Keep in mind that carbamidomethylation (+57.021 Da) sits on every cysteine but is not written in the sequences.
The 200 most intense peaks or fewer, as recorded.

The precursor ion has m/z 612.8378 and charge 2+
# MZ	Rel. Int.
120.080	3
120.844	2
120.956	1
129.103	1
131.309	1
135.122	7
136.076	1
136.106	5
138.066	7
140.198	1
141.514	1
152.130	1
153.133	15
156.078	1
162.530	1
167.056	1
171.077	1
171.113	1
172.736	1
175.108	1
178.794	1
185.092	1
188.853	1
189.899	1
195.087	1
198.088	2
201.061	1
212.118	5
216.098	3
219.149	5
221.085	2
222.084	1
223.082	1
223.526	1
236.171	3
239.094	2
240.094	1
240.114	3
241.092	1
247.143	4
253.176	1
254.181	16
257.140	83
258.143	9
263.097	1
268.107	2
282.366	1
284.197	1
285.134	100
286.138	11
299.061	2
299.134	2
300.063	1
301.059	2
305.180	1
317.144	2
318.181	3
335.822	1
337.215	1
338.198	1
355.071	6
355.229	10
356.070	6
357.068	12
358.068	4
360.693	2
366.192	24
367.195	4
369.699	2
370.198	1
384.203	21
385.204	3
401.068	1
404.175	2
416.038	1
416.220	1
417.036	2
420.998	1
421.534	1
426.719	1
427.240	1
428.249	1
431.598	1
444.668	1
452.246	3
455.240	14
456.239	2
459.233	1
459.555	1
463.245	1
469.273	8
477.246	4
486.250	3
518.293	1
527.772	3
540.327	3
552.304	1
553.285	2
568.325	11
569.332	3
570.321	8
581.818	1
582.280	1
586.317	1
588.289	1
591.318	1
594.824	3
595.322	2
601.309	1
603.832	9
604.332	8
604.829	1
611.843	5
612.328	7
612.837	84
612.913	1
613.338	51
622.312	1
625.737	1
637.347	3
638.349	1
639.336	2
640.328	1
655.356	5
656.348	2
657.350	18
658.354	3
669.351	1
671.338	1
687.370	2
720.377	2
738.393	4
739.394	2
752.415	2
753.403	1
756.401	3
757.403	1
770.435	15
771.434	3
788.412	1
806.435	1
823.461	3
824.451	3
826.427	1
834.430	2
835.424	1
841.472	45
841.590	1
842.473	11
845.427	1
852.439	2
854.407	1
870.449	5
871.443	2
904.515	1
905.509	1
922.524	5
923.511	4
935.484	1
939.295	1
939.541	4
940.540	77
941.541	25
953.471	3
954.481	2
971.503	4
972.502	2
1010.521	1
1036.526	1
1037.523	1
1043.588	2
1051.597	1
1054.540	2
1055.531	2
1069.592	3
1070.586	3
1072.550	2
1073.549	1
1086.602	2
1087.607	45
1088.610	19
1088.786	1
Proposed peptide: HFVALSTNTTK[+6.0201]
Match confidence: almost certain, 99%
Also possible: none
Modifications: a heavy SILAC label on K11
Theoretical neutral mass: 1223.6606 Da
Bonds covered: 10 of 10
Protein match: Glucose-6-phosphate isomerase (GPI, P06744)
Position in protein: 242-252
Protein's organism: Homo sapiens
Order taken from the database: none
Ions assigned:
120.080  imm(F)
135.122  y1-H2O
136.106  y1-NH3
153.133  y1
171.113  VA internal
198.088  TN-H2O internal
216.098  TN internal
219.149  FV-CO internal
236.171  y2-H2O
247.143  FV internal
254.181  y2
257.140  a2
258.143  a2 M+1
284.197  VAL internal
285.134  b2
286.138  b2 M+1
299.134  TNT-H2O internal
317.144  TNT internal
318.181  FVA internal
337.215  y3-H2O
338.198  y3-NH3
355.229  y3
366.192  b3-H2O
367.195  b3-H2O M+1
369.699  b7-H2O^2+
370.198  b7-H2O^2+ M+1
384.203  b3
385.204  b3 M+1
404.175  STNT internal
416.220  LSTN internal
426.719  b8-H2O^2+
427.240  a4
452.246  y4-NH3
455.240  b4
456.239  b4 M+1
469.273  y4
477.246  b9-H2O^2+
486.250  b9^2+
527.772  b10-H2O^2+
540.327  a5
552.304  y5-H2O
568.325  b5
569.332  b5 M+1
570.321  y5
603.832  precursor-H2O^2+
604.332  precursor-H2O^2+ M+1
604.829  precursor-H2O^2+ M+2
612.837  precursor^2+
613.338  precursor^2+ M+1
637.347  b6-H2O
638.349  b6-H2O M+1
639.336  y6-H2O
640.328  y6-NH3
655.356  b6
657.350  y6
658.354  y6 M+1
738.393  b7-H2O
739.394  b7-H2O M+1
753.403  y7-NH3
756.401  b7
757.403  b7 M+1
770.435  y7
771.434  y7 M+1
823.461  y8-H2O
824.451  y8-NH3
841.472  y8
842.473  y8 M+1
852.439  b8-H2O
870.449  b8
871.443  b8 M+1
922.524  y9-H2O
923.511  y9-NH3
940.540  y9
941.541  y9 M+1
971.503  b9
972.502  b9 M+1
1054.540  b10-H2O
1055.531  b10-H2O M+1
1069.592  y10-H2O
1070.586  y10-H2O M+1
1072.550  b10
1073.549  b10 M+1
1087.607  y10
1088.610  y10 M+1

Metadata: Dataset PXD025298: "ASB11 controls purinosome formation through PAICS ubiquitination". organism=Homo sapiens. The sample: material: kidney cells; treatment: proteasome inhibitor MG132; dose: 1 mM; time: 16 hours; medium: SILAC DMEM with 10% dialyzed fetal bovine serum; extract: K-ε-GG ubiquitin remnant peptide enrichment; method: SILAC (heavy Arg10/Lys6 vs light), Orbitrap Elite; silac mix: ASB11 overexpression (heavy) vs empty vector (light). Enzymatic digestion was performed using trypsin. The experiment used HCD for fragmentation.